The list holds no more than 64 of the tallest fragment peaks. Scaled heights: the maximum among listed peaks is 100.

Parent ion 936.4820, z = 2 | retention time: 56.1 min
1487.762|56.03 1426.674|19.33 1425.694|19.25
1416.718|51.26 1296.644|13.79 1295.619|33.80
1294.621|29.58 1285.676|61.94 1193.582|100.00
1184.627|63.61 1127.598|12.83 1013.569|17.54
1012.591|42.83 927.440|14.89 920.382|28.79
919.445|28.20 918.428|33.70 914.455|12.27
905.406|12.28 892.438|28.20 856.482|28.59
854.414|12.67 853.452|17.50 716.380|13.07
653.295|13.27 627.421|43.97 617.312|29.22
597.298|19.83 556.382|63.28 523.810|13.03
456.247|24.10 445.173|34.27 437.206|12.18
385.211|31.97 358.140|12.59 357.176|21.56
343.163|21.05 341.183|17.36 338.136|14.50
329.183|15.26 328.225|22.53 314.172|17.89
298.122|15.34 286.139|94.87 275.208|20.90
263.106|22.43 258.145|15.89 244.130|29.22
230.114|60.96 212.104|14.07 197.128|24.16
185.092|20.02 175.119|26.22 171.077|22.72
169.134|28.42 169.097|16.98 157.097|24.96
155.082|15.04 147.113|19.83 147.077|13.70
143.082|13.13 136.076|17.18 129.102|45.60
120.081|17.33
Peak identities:
147.113,y_1
275.208,y_2
556.382,y_5
627.421,y_6
856.482,y_8
1012.591,y_10
1127.598,y_11
1184.627,y_12
1285.676,y_13
1416.718,y_14
1487.762,y_15
286.139,b_3
385.211,b_4
456.247,b_5
129.102,y_1-H2O
854.414,b_18-H2O^2
258.145,a_3
Sequence: GDIVAMTGDGVNDAPALKK
Chance of being right: 0.99
Competing matches: n/a
Molecular formula: C79H134N22O28S | Calculated mass: 1870.9459 Da | Precursor error: +1.9 ppm | Matched intensity: 39% | Observed mass: 1870.949 Da

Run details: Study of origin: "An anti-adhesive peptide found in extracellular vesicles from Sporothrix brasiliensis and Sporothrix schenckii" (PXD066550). The biological material was derived from Sporothrix sp. Proteolysis: trypsin. The instrument was Orbitrap Exploris 480, and the fragmentation method was HCD.